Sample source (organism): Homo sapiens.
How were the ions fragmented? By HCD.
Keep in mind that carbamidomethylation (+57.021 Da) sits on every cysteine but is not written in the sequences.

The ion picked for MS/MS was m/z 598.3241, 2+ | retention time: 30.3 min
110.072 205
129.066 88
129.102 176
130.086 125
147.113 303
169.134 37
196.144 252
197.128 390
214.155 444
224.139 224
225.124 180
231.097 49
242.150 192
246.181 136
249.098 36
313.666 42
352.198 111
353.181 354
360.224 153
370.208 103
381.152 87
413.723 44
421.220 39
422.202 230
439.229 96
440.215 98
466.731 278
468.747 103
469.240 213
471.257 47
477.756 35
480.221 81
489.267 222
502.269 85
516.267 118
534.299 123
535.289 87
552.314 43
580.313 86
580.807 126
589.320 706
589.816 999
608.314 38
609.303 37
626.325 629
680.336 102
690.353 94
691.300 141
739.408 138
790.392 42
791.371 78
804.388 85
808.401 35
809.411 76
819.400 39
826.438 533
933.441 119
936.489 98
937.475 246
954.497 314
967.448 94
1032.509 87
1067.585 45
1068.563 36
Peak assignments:
- 147.113: y1
- 246.181: y2
- 360.224: y3
- 489.267: y4
- 626.325: y5
- 313.666: y5++
- 739.408: y6
- 826.438: y7
- 413.723: y7++
- 954.497: y8
- 477.756: y8++
- 1067.585: y9
- 534.299: y9++
- 242.150: b2
- 370.208: b3
- 129.102: y1-H2O
- 130.086: y1-NH3
- 471.257: y4-H2O
- 608.314: y5-H2O
- 609.303: y5-NH3
- 809.411: y7-NH3
- 936.489: y8-H2O
- 937.475: y8-NH3
- 468.747: y8-H2O++
- 469.240: y8-NH3++
- 224.139: b2-H2O
- 225.124: b2-NH3
- 352.198: b3-H2O
- 353.181: b3-NH3
- 439.229: b4-H2O
- 440.215: b4-NH3
- 552.314: b5-H2O
- 690.353: b6-NH3
- 819.400: b7-NH3
- 933.441: b8-NH3
- 466.731: b8-H2O++
- 1032.509: b9-NH3
- 516.267: b9-H2O++
- 214.155: a2
- 589.320: p-H2O++
- 589.816: p-NH3++
- 381.152: internal HEN
- 480.221: internal HENV
- 110.072: H immonium
ID: QLQSIHENVK - firm
Modifications: none | Chemical formula: C51H86N16O17 | Calculated mass: 1194.6357 Da | Explained intensity: 80% | Bonds covered: 9 of 9 | Protein's organism: Homo sapiens | Measured neutral mass: 1194.634 Da | Order taken from the database: none